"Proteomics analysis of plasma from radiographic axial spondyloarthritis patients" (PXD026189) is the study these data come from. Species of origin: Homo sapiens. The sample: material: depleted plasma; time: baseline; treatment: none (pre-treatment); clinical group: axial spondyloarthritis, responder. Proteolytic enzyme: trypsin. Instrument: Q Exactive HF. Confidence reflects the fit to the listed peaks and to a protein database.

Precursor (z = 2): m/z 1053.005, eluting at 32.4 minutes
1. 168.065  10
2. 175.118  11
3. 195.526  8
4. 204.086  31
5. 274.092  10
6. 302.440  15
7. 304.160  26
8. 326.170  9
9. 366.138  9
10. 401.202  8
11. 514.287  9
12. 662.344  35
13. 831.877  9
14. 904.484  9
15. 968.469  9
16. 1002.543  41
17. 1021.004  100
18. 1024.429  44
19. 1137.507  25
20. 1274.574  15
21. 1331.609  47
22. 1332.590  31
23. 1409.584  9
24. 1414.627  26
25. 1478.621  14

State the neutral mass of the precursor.
By the relation M = (m/z − 1.00728) × 2, M is 2103.995 Da.

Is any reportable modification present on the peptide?
Yes, modified as follows: oxidation on M7 and carbamidomethylation on C12.

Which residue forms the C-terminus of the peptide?
Arginine, written R.

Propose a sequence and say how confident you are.
ITEVALM(ox)GHLSC(cam)DTKEER 99%

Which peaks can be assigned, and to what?
175.118 [y1] | 304.160 [y2] | 662.344 [y5] | 1024.429 [y8] | 1137.507 [y9] | 1274.574 [y10] | 1331.609 [y11] | 1478.621 [y12] | 831.877 [y14 2+] | 514.287 [b5] | 968.469 [b9] | 1414.627 [y12-CH4SO] | 326.170 [b3-H2O] | 904.484 [b9-CH4SO] | 1021.004 [prec-CH4SO 2+] | 401.202 [int(TEVA)]

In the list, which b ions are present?
b5 and b9.

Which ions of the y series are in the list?
y1, y2, y5, y8, y9, y10, y11, y12 and y14.